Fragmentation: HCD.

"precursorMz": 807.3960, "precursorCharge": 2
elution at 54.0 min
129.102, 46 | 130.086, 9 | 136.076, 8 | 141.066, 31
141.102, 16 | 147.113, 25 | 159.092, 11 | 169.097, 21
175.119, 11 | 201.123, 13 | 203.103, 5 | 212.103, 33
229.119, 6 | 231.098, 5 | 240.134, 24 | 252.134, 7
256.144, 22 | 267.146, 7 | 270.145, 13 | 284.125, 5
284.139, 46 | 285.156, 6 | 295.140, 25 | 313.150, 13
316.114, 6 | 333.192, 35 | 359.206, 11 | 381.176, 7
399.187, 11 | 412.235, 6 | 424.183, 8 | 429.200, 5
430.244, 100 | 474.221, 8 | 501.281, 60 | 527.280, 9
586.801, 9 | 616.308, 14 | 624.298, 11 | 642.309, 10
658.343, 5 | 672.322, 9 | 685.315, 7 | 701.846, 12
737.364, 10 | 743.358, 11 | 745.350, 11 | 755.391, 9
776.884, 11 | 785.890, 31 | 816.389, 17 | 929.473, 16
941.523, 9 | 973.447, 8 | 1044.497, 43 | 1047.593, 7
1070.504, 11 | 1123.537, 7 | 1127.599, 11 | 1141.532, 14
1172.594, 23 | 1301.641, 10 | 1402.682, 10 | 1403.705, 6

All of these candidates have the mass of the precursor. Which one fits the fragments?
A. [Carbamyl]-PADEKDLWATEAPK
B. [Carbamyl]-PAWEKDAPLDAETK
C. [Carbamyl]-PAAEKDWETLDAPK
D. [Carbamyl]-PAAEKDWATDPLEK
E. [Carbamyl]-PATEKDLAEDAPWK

Candidate E: [Carbamyl]-PATEKDLAEDAPWK.

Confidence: 99%
Annotated peaks: y1-H2O+ (129.102); y1-NH3+ (130.086); b1+ (141.066); AP-CO internal (141.102); y1+ (147.113); immonium W (159.092); AP internal (169.097); DL-CO internal (201.123); TE-CO internal (203.103); b2+ (212.103); DL internal (229.119); TE internal (231.098); PW-CO internal (256.144); DAP internal (284.125); PW internal (284.139); a3+ (285.156); b3-H2O+ (295.140); b3+ (313.150); AED internal (316.114); y2+ (333.192); y3-H2O+ (412.235); b4-H2O+ (424.183); DLAE internal (429.200); y3+ (430.244); TEKD internal (474.221); y4+ (501.281); y10++ (586.801); y5+ (616.308); b6+ (685.315); y12++ (701.846); y13++ (737.364); y6+ (745.350); y7+ (816.389); y8+ (929.473); y9+ (1044.497); y10+ (1172.594); y11+ (1301.641); y12+ (1402.682)